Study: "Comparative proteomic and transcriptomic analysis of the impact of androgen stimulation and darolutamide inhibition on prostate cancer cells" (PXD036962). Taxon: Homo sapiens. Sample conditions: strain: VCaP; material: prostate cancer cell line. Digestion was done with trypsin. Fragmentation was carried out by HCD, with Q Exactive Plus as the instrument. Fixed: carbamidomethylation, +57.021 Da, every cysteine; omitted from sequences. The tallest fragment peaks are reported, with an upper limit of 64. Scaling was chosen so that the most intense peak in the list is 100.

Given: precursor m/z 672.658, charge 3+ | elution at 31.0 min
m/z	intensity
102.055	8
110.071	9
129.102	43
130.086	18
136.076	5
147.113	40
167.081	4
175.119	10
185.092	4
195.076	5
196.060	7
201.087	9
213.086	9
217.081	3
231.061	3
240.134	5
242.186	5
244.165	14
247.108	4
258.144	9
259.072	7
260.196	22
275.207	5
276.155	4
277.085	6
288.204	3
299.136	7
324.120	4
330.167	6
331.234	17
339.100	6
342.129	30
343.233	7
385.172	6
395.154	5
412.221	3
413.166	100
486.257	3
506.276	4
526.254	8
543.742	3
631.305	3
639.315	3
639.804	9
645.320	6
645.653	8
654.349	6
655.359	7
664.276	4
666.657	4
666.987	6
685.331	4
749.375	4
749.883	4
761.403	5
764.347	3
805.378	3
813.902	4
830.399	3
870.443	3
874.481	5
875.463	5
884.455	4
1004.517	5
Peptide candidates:
  EM[Oxidation]IEKDQDHLDKEIEK, 0.99
Calculated mass: 2014.9517 Da | Backbone bonds with an ion: 9 of 15 | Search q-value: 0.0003 | Species: Homo sapiens
Peak assignments:
mz,ion
102.055,a1
110.071,imm H
129.102,y1-H2O
130.086,y1-NH3
147.113,y1
213.086,b2-CH4SO
258.144,y2-H2O
259.072,b2-H2O
276.155,y2
277.085,b2
486.257,internal-IEKD
506.276,y8 2+
666.657,precursor-H2O 3+
666.987,precursor-NH3 3+
685.331,y11 2+
749.375,y12 2+
749.883,y12 2+ isotope
761.403,y6
813.902,y13 2+
870.443,y14 2+
874.481,y7